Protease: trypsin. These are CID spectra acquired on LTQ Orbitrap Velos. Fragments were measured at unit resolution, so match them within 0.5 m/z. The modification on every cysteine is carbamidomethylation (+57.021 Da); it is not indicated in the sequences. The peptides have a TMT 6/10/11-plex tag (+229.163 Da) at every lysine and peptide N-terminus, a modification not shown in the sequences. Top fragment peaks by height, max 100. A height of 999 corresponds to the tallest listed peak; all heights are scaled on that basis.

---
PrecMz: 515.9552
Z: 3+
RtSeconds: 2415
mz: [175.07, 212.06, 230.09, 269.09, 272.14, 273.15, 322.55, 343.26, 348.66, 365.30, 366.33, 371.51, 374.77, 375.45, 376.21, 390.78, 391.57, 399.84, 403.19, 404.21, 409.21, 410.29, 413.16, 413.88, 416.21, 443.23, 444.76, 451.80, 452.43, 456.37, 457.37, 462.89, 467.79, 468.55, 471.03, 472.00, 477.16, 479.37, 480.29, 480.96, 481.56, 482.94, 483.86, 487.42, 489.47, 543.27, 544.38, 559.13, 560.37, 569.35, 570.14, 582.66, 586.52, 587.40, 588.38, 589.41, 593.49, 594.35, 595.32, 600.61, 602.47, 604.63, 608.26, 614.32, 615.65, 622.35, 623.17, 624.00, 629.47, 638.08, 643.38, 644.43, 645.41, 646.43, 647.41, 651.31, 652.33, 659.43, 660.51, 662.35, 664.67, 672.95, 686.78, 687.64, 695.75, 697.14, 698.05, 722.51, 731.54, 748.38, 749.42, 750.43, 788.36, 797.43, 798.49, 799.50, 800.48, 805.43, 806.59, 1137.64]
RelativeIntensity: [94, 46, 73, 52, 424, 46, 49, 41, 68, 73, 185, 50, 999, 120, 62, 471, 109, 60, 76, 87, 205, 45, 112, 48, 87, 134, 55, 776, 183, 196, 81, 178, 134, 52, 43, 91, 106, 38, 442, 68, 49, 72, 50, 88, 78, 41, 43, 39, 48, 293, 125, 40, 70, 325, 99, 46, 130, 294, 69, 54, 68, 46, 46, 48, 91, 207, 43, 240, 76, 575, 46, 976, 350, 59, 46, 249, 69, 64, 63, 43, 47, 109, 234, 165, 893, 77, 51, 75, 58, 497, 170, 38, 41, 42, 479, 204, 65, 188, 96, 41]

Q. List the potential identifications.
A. LLMGPGPGNAHPR
How sure: secure
Next best: nothing close

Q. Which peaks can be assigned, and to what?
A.
- y1, 175.07
- y2, 272.14
- y3, 409.21
- y4, 480.29
- y5, 594.35
- y6, 651.31
- y7, 748.38
- y7²⁺, 374.77
- y8, 805.43
- y8²⁺, 403.19
- y9²⁺, 451.80
- y12²⁺, 602.47
- b1, 343.26
- b2, 456.37
- b3, 587.40
- b4, 644.43
- b6, 798.49
- b6²⁺, 399.84
- b8²⁺, 477.16
- b10, 1137.64
- b11²⁺, 638.08
- b12²⁺, 686.78
- b6-H2O²⁺, 390.78
- b8-H2O²⁺, 467.79
- b10²⁺ or b3-H2O, 569.35
- y3 isotope, 410.29
- b2 isotope, 457.37
- b3 isotope, 588.38
- y5 isotope, 595.32
- b4 isotope, 645.41
- y6 isotope, 652.33
- y7 isotope, 749.42
- b6 isotope, 799.50
- y8 isotope, 806.59

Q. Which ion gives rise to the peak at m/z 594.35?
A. m/z 594.35 is identified as y5, representing the last 5 residues (NAHPR), charge 1+.

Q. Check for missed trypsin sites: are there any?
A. The peptide contains none.

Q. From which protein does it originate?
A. alanine--glyoxylate transaminase (PCAL00307_LOCUS20470, A0A7S4A675), residues 56 to 68.